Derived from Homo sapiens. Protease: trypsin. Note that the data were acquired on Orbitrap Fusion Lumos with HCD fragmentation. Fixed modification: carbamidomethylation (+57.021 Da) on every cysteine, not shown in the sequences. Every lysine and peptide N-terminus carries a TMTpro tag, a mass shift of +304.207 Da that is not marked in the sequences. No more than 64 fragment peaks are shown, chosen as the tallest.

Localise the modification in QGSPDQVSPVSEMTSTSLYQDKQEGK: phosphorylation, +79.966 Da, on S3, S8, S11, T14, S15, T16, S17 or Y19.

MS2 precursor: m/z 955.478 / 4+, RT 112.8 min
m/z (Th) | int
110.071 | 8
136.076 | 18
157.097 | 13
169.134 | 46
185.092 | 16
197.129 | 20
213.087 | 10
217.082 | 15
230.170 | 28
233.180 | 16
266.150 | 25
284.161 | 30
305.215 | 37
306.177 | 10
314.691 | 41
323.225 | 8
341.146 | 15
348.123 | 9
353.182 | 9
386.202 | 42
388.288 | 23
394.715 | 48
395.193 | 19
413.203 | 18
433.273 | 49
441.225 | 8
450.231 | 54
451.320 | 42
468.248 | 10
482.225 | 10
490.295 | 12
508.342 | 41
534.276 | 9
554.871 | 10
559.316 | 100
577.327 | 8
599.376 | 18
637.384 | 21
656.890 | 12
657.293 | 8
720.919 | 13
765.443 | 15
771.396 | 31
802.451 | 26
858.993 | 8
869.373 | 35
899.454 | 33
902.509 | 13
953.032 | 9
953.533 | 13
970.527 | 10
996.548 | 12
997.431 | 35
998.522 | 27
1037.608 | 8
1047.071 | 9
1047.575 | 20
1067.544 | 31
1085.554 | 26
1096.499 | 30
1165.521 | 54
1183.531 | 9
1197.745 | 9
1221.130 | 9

Site = S3; peptide = QGS[Phospho]PDQVSPVSEMTSTSLYQDKQEGK. Take b(5) at 869.373, b(6) at 997.431 and b(7) at 1096.499: this evidence fits S3 and not S8. A fit to b(5) at 869.373, b(6) at 997.431 and b(7) at 1096.499 is obtained with S3 and not with S11. The evidence from b(5) at 869.373, b(6) at 997.431 and b(7) at 1096.499 fits S3 and not T14.

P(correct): 0.99
Assignments: 136.08 -> immonium Y, 157.10 -> internal SP-CO, 169.13 -> internal PV-CO, 185.09 -> internal SP, 197.13 -> internal PV, 213.09 -> internal PD, 217.08 -> internal SE, 266.15 -> internal VSP-H2O, 284.16 -> internal VSP, 305.22 -> intact tag, 341.15 -> internal PDQ, 348.12 -> internal SEM, 413.20 -> internal PVSE, 433.27 -> b(1), 451.32 -> y(1), 490.30 -> b(2), 508.34 -> y(2), 559.32 -> b(3)-H3PO4, 599.38 -> y(5)++, 637.38 -> y(3), 656.89 -> y(6)++, 657.29 -> b(3), 720.92 -> y(7)++, 765.44 -> y(4), 771.40 -> b(5)-H3PO4, 802.45 -> y(8)++, 858.99 -> y(9)++, 869.37 -> b(5), 899.45 -> b(6)-H3PO4, 902.51 -> y(10)++, 953.03 -> y(11)++, 953.53 -> y(11)++ M+1, 996.55 -> y(12)++, 997.43 -> b(6), 998.52 -> b(7)-H3PO4, 1047.07 -> y(13)++, 1047.58 -> y(13)++ M+1, 1085.55 -> b(8)-H3PO4, 1096.50 -> b(7), 1165.52 -> b(8)-H2O, 1183.53 -> b(8), 1197.75 -> y(5)